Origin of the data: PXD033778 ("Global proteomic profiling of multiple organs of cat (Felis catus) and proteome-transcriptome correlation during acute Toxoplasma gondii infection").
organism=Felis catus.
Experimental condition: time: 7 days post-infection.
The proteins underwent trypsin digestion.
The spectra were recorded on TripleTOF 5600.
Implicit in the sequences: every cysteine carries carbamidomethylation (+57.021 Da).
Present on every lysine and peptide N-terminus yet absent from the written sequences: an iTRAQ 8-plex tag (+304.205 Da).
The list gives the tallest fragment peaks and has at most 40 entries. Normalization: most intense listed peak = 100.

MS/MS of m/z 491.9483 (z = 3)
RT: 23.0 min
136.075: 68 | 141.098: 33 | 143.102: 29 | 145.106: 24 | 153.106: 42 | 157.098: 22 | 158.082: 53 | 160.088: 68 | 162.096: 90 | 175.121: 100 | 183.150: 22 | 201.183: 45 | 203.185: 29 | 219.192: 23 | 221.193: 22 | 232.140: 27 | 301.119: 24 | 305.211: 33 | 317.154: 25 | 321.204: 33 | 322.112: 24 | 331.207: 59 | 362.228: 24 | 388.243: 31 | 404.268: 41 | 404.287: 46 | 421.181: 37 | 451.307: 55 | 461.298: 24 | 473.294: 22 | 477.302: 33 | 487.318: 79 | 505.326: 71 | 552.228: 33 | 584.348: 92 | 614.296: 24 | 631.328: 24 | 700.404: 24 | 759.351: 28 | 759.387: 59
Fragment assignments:
* 175.12 = y1
* 232.14 = y2
* 331.21 = y3
* 631.33 = y6
* 759.39 = y8
* 404.29 = b1
* 505.33 = b2
* 614.30 = y6-NH3
* 487.32 = b2-H2O
* 301.12 = internal GQD
Interpretation: VTPLGAGQDVGR (confident)
Modified residues: only the fixed ones | Elemental formula: C56[13C]7H108N19[15N]O20 | Calculated monoisotopic mass: 1472.8254 Da | Share of listed intensity explained: 31% | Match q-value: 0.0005 | Protein's organism: Felis catus | Measured neutral mass: 1472.823 Da